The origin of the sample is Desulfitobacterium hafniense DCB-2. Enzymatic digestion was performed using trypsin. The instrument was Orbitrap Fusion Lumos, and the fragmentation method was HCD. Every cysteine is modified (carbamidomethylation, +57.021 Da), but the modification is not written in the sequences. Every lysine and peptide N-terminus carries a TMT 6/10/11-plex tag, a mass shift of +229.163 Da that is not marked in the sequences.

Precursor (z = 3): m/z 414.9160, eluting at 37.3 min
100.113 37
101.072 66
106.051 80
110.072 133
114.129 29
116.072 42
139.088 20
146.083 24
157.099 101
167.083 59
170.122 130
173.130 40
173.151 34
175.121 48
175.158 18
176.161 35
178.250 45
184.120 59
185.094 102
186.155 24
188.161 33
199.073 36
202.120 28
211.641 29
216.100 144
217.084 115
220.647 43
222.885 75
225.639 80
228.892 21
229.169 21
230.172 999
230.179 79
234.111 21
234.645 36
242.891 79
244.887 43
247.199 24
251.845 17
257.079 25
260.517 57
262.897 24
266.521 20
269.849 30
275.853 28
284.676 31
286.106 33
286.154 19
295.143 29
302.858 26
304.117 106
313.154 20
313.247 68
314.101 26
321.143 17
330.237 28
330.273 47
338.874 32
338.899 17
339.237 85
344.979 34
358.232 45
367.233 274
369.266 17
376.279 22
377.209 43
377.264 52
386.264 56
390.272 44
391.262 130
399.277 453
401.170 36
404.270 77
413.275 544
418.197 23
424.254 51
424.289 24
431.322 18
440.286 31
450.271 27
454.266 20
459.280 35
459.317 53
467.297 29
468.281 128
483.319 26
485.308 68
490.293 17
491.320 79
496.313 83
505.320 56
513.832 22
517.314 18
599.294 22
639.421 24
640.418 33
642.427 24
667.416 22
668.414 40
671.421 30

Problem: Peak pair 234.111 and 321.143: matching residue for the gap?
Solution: Measured gap 87.032 versus residue mass 87.032: a match to serine (S).

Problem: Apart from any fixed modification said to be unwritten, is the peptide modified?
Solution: The answer is no.

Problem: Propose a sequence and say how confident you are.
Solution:
1. HTKPSQS: 0.98

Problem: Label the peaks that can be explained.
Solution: y1 (106.051); y2 (234.111); y3 (321.143); y4 (418.197); b1 (367.233); b1 2+ (184.120); b2 (468.281); b2 2+ (234.645); b3 2+ (413.275); b5 2+ (505.320); y2-H2O (216.100); y2-NH3 (217.084); y3-NH3 (304.117); y4-NH3 (401.170); b2-H2O (450.271); b2-H2O 2+ (225.639); b3-H2O 2+ (404.270); b5-H2O 2+ (496.313); a1 (339.237); a2 (440.286); internal-PSQ-H2O (295.143); internal-PSQ (313.154); immonium Q (101.072); immonium H (110.072); intact tag (230.172)